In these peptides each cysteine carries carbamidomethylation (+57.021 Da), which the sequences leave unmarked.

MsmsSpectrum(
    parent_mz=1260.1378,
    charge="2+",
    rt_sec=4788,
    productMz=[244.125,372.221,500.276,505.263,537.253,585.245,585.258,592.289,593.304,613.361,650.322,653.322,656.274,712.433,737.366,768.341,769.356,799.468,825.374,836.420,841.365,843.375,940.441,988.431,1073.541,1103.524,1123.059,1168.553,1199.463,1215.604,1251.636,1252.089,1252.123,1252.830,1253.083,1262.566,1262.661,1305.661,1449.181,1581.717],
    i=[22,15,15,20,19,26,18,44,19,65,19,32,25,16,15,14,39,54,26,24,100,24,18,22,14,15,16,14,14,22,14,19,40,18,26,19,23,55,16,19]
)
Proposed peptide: LYVYNDGYLLN(deam)YDLSVLQKPQ
Confidence in the match: high
PTMs: deamidation on N11
Error: -0.8 ppm
Matched intensity: 36%
Taxon: Homo sapiens
Observed mass: 2518.261 Da
Labelled peaks:
244.125 y2
372.221 y3
500.276 y4
505.263 int(YLLN(deam))
613.361 y5
653.322 b5
712.433 y6
768.341 b6
799.468 y7
825.374 b7
988.431 b8
1251.636 prec-NH3++
1305.661 y11

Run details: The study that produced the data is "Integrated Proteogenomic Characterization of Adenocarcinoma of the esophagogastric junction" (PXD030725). The sample is from Homo sapiens. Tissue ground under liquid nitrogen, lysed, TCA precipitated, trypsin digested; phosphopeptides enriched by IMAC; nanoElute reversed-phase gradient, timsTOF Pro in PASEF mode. Sample details: material: esophagogastric junction tissue. Peptides were generated by digestion with trypsin.